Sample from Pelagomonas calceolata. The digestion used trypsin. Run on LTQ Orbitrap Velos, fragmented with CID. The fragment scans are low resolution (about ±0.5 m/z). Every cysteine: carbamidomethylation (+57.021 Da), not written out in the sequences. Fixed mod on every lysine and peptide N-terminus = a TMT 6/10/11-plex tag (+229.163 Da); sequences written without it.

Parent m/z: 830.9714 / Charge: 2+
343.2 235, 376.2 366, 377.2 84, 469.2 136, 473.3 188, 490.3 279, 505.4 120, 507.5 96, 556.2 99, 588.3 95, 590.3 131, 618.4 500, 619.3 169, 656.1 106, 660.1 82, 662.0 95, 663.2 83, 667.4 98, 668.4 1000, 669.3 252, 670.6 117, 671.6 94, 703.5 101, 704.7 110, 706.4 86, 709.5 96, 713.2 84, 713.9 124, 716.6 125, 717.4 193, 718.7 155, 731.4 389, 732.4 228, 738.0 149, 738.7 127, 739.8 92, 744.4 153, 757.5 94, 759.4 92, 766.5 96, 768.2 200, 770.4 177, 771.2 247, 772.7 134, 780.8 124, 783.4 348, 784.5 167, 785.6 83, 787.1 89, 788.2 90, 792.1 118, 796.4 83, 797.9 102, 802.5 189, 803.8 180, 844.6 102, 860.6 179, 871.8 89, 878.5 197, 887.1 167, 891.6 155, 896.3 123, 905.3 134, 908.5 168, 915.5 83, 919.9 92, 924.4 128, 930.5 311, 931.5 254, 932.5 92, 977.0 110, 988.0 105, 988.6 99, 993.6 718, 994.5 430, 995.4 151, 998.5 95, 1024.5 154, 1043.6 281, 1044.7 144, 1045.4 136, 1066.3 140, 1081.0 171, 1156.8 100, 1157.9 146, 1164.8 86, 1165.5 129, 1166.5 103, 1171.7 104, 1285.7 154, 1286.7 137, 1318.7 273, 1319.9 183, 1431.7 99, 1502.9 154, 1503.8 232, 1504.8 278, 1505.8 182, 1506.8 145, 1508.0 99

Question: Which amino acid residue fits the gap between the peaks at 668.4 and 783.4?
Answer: Between the peaks lies a gap of 115.0, matching aspartate (D), for which the residue mass is 115.0.

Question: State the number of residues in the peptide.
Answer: Number of residues: 9.

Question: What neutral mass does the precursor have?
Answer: Result 1659.928 Da; calc: (m/z − 1.00728) × 2.

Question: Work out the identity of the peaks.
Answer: 343.2 b1, 376.2 y1, 377.2 y1+i, 490.3 b2, 505.4 y2, 590.3 a3, 618.4 b3, 619.3 b3+i, 668.4 y3, 669.3 y3+i, 731.4 b4, 732.4 b4+i, 783.4 y4, 784.5 y4+i, 860.6 b5-H2O, 878.5 b5, 930.5 y5, 993.6 b6, 994.5 b6+i, 1043.6 y6, 1044.7 y6+i, 1171.7 y7, 1285.7 b8, 1286.7 b8+i, 1318.7 y8, 1319.9 y8+i

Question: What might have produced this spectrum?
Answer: LFQLFDYEK, probability 99%

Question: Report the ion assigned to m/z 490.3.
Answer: mz=490.3; ion=b2; description=the first 2 residues (LF), charge 1+